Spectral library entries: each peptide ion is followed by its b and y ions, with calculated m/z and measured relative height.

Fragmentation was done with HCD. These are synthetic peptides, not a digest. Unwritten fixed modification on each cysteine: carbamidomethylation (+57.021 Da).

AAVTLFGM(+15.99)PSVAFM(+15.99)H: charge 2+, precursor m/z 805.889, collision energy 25
143.0815	27	b2
156.0768	82	y1
242.1499	115	b3
303.1122	78	y2
343.1976	274	b4
450.1806	139	y3
456.2816	308	b5
476.2068	12	y8++
521.2177	283	y4
578.2517	88	y10++
603.3501	164	b6
620.2861	45	y5
634.7938	141	y11++
660.3715	104	b7
685.3176	242	y12++
707.3181	32	y6
734.8518	80	y13++
804.3709	999	y7
807.4069	227	b8
951.4063	163	y8
991.4918	15	b10
1008.4277	793	y9
1090.5602	43	b11
1155.4962	804	y10
1161.5973	24	b12
1268.5802	189	y11
1369.6279	92	y12
1455.7010	11	b14

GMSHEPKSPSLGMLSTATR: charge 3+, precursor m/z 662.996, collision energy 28
175.1190	75	y1
189.0692	57	b2
276.1666	17	y2
347.2037	36	y3
413.1602	113	b4
427.6949	58	b8++
448.2514	228	y4
476.2213	74	b9++
519.7373	140	b10++
535.2834	938	y5
542.2028	547	b5
567.3028	364	y11++
576.2793	326	b11++
604.7900	161	b12++
610.8188	62	y12++
648.3675	727	y6
670.3103	458	b13++
723.3927	401	y14++
726.8524	293	b14++
767.3505	74	b7
770.3683	62	b15++
779.4080	429	y7
787.9140	60	y15++
836.4294	999	y8
854.3825	148	b8
856.4434	86	y16++
899.9595	113	y17++
949.5135	152	y9
1036.5455	116	y10
1038.4673	29	b10
1133.5983	111	y11
1151.5514	24	b11
1208.5729	63	b12

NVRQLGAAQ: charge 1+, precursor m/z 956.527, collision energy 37
147.0764	154	y1
214.1186	612	b2
218.1135	154	y2
346.1721	49	y4
370.2197	999	b3
459.2562	118	y5
498.2783	240	b4
611.3624	139	b5
668.3839	110	b6
739.4210	214	b7
743.4158	160	y7
810.4581	302	b8
842.4843	79	y8

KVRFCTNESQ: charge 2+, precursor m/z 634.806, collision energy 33
147.0764	999	y1
228.1707	21	b2
234.1084	788	y2
363.1510	40	y3
384.2718	94	b3
396.7129	42	b6++
453.7343	181	b7++
477.1940	22	y4
518.2557	470	b8++
531.3401	43	b4
561.7717	562	b9++
578.2416	19	y5
691.3708	57	b5
792.4185	76	b6
906.4614	210	b7
1035.5040	398	b8
1041.4418	85	y8
1122.5360	225	b9
1140.5103	68	y9

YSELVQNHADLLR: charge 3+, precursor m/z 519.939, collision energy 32
175.1190	349	y1
201.1472	3	y3++
251.1026	456	b2
288.2030	100	y2
362.7086	186	y6++
380.1452	124	b3
401.2871	479	y3
419.7301	222	y7++
483.7594	391	y8++
493.2293	38	b4
516.3140	246	y4
533.2936	999	y9++
587.3511	493	y5
589.8356	683	y10++
654.3569	436	y11++
697.8730	788	y12++
724.4100	399	y6
838.4530	480	y7
966.5115	444	y8
1065.5800	154	y9
1178.6641	32	y10

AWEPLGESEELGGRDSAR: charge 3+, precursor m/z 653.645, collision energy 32
175.1190	28	y1
258.1237	240	b2
333.1881	53	y3
359.6832	5	y7++
387.1663	26	b3
416.2252	15	y8++
448.2150	10	y4
480.7465	16	y9++
545.2678	16	y10++
588.7838	98	y11++
653.3051	63	y12++
654.3246	4	b6
681.8159	295	y13++
718.3591	6	y7
738.3578	128	y14++
786.8843	999	y15++
831.4431	9	y8
851.4056	234	y16++
944.4452	7	y17++
960.4857	5	y9
1089.5283	4	y10
1176.5603	4	y11
1241.5685	7	b11

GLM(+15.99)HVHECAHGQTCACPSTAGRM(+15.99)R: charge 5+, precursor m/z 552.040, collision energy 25
171.1128	102	b2
297.8203	71	y8+++
346.1709	72	b6++
351.1639	61	y9+++
397.7005	38	y7++
410.6922	25	b7++
415.8466	31	b11+++
428.1865	26	y11+++
446.2269	999	y8++
458.5328	140	b12+++
461.8690	33	y12+++
492.2153	94	b13+++
526.2422	342	y9++
545.5589	109	b14+++
561.7608	372	y10++
569.2379	119	b15+++
569.2487	119	y15+++
594.7555	70	b10++
622.5815	32	b16+++
623.2662	57	b11++
641.7761	184	y11++
654.9324	38	b17+++
687.2955	86	b12++
689.2855	82	y18+++
692.2999	236	y12++
734.9718	62	y19+++
737.8193	46	b13++
784.8400	33	y14++
817.8347	82	b14++
853.3532	244	b15++
853.3694	244	y15++
933.3685	41	b16++

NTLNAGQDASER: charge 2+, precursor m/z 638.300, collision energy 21
175.1190	49	y1
216.0979	501	b2
304.1616	40	y2
329.1819	276	b3
391.1936	133	y3
443.2249	224	b4
462.2307	89	y4
474.2125	40	y9++
514.2620	349	b5
530.7545	531	y10++
571.2834	30	b6
577.2576	187	y5
581.2784	140	y11++
699.3420	35	b7
705.3162	106	y6
762.3376	769	y7
814.3690	35	b8
833.3748	486	y8
885.4061	41	b9
947.4177	999	y9
972.4381	16	b10
1060.5018	353	y10
1101.4807	19	b11

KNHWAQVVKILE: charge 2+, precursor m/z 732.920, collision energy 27
148.0604	118	y1
243.1452	71	b2
261.1445	147	y2
374.2286	42	y3
380.2041	105	b3
383.1932	18	b6++
432.7274	104	b7++
482.2616	142	b8++
502.3235	168	y4
546.3091	343	b9++
566.2834	105	b4
601.3920	43	y5
602.8511	999	b10++
611.8508	118	y10++
637.3205	49	b5
659.3931	750	b11++
668.8723	100	y11++
700.4603	20	y6
765.3791	78	b6
828.5189	17	y7
864.4475	163	b7
899.5560	79	y8
963.5159	339	b8
1085.6354	60	y9
1091.6108	88	b9
1222.6942	34	y10